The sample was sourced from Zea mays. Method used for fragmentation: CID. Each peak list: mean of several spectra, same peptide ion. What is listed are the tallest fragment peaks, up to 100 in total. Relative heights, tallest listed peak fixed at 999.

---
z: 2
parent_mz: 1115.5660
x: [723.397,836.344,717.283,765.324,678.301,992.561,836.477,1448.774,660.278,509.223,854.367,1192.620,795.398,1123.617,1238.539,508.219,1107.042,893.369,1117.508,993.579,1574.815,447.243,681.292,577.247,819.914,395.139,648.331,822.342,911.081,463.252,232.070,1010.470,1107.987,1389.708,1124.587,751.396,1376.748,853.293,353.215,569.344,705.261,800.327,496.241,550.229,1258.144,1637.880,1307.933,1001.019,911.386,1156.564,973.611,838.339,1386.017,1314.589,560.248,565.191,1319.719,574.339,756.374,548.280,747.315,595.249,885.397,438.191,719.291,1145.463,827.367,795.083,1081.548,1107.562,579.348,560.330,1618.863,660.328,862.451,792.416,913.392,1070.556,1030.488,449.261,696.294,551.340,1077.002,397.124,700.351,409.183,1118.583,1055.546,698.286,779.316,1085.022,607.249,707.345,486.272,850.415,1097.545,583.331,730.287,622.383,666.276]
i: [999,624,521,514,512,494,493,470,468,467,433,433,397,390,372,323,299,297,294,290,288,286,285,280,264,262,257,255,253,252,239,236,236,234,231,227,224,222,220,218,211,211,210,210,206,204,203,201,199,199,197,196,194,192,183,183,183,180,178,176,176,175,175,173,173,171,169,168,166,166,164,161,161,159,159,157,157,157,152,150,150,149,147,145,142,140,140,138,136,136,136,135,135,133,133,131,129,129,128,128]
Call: AC(cam)YLSTSAGPVMGVLYLSNVK (confidence 99%)
Mods: carbamidomethylation on C2; Matched intensity: 36%; Bonds covered: 13 of 20
Fragment assignments: b(2) (232.07); b(3) (395.14); y(4) (447.24); b(4) (508.22); y(5) (560.33); b(5)-H2O (577.25); b(5) (595.25); b(6)-H2O (678.30); b(6) (696.29); y(6) (723.40); b(7)-H2O (765.32); b(8)-H2O (836.34); y(7) (836.48); b(8) (854.37); b(9)-H2O (893.37); b(9) (911.39); y(9) (992.56); y(9) M+1 (993.58); precursor-NH3^2+ (1107.04); precursor-NH3^2+ M+1 (1107.56); y(10) (1123.62); b(12) (1238.54); y(12) (1319.72); y(13) (1376.75); y(16)-NH3 (1618.86)